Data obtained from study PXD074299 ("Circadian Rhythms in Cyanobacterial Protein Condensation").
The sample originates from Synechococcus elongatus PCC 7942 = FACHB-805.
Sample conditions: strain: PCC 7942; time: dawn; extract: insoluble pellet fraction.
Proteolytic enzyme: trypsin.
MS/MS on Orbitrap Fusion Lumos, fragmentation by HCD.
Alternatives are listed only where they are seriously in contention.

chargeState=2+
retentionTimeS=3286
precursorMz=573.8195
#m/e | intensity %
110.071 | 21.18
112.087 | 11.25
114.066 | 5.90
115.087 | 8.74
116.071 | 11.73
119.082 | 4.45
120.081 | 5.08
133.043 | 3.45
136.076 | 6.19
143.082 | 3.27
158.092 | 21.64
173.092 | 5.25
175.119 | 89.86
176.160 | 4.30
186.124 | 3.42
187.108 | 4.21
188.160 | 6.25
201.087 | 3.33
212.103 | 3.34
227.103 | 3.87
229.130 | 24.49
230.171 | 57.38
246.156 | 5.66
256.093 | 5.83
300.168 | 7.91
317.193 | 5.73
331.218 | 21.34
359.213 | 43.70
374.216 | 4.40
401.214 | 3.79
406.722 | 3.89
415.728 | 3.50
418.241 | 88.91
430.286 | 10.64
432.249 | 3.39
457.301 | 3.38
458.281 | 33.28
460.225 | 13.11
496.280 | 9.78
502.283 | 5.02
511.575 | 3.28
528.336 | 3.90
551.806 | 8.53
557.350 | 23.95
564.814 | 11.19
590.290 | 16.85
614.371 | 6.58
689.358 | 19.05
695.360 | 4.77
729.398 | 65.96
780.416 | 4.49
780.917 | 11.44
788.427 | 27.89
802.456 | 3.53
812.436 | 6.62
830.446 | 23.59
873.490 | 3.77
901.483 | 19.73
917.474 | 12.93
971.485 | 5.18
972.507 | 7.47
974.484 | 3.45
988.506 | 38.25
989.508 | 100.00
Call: (tmt)-EVVGN(deam)TAAR
Confidence: 99%
Elemental formula: C45[13C]4H84N13[15N]O17
Calculated mass: 1145.6243 Da
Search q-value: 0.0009
Source protein: Large ribosomal subunit protein uL6 (rplF, Q31L21)
Location: 139-147
Interpreted peaks: 175.119 y1, 418.241 y4, 729.398 b5, 230.171 intact tag, 359.213 b1, 458.281 b2, 788.427 y8, 229.130 y2-17, 557.350 b3, 830.446 b6, 158.092 y1-17, 331.218 a1, 901.483 b7, 689.358 y7, 590.290 y6, 112.087 imm. R-17, 564.814 prec-18^2, 430.286 a2, 115.087 internal AA-28, 300.168 y3-17, 812.436 b6-18, 614.371 b4, 317.193 y3, 246.156 y2, 173.092 internal TA, 401.214 y4-17, 873.490 a7, 802.456 a6, 143.082 internal AA